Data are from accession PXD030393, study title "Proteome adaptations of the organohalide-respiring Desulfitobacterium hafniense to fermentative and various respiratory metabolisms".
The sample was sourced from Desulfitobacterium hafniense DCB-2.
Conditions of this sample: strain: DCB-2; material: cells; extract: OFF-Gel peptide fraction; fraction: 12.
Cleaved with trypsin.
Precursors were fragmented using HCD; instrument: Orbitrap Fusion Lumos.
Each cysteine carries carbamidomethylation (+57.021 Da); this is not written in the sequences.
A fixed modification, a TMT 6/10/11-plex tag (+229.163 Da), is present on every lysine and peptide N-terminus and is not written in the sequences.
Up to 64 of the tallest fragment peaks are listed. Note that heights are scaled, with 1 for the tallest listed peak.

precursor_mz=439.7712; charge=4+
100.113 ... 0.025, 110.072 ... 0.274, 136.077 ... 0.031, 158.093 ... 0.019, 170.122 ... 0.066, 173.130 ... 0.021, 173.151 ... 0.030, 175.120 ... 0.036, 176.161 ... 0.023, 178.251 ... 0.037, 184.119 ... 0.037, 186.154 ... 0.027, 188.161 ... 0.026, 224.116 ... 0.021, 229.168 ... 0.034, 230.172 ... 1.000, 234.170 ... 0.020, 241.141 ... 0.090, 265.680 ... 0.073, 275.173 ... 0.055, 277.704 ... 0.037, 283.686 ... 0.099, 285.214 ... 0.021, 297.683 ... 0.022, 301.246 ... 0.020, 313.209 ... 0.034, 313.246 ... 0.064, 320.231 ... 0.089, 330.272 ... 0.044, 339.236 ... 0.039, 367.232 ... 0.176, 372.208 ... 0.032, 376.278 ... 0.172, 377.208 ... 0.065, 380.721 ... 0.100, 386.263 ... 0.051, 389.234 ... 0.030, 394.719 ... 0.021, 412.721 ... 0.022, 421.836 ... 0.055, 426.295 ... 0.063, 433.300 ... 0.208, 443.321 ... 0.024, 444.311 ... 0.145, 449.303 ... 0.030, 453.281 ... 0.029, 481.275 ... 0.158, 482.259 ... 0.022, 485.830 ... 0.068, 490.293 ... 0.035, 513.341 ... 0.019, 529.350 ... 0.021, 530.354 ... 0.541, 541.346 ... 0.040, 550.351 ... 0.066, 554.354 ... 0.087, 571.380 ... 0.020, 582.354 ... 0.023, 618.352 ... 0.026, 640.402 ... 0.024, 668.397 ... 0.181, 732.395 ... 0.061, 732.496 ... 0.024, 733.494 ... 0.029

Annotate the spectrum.
y(1) 376.278 | y(2) 433.300 | y(3) 530.354 | y(3)^2 265.680 | y(4)^2 444.311 | b(1) 377.208 | b(2) 490.293 | b(3) 618.352 | b(4) 732.395 | b(2)-64 426.295 | b(3)-64 554.354 | b(4)-64 668.397 | H immonium 110.072 | tag ion 230.172

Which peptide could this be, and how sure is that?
{"M(ox)LQNHKPGK": "firm, 99%"}

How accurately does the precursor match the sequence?
+7.0 ppm, based on a calculated m/z of 439.7681.

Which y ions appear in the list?
y1, y2, y3 and y4.

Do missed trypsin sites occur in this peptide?
No missed cleavages.